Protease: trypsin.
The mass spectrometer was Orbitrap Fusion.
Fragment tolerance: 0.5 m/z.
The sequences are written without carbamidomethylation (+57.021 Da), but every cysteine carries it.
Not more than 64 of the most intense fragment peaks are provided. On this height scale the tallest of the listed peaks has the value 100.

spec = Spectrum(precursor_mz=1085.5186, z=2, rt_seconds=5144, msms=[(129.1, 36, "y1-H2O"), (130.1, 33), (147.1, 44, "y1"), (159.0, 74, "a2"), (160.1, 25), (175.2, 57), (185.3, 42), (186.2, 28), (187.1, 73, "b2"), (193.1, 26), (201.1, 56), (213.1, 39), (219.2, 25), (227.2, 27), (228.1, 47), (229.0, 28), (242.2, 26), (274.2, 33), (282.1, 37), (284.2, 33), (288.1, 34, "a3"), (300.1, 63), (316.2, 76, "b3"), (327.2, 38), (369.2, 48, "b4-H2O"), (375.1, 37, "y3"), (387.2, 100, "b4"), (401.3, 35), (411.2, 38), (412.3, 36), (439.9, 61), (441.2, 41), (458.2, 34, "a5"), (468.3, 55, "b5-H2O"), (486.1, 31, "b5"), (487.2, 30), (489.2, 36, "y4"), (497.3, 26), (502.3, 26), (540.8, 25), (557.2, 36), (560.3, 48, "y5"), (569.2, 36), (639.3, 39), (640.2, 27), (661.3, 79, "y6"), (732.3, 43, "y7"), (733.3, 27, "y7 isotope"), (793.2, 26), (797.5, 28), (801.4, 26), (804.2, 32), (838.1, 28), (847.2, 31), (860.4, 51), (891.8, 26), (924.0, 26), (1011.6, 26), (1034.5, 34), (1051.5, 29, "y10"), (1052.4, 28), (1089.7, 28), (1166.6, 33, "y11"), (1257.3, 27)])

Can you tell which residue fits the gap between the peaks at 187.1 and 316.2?
The peaks are 129.1 apart, matching glutamate (E) with residue mass 129.0.

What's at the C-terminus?
K = lysine.

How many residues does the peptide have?
Number of residues: 21.

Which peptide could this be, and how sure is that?
  SVEAVQAATFDGFDATANLDK [99%]

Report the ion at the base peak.
m/z 387.2 is assigned as b4, that is, the first 4 residues (SVEA), charge 1+.

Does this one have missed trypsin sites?
Missed cleavages: none.

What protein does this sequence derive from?
Prephenate dehydrogenase TyrA (tyrA, I7GAK6), residues 43 to 63; it is shared, with other genes numbering 1.

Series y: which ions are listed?
y1, y3, y4, y5, y6, y7, y10 and y11.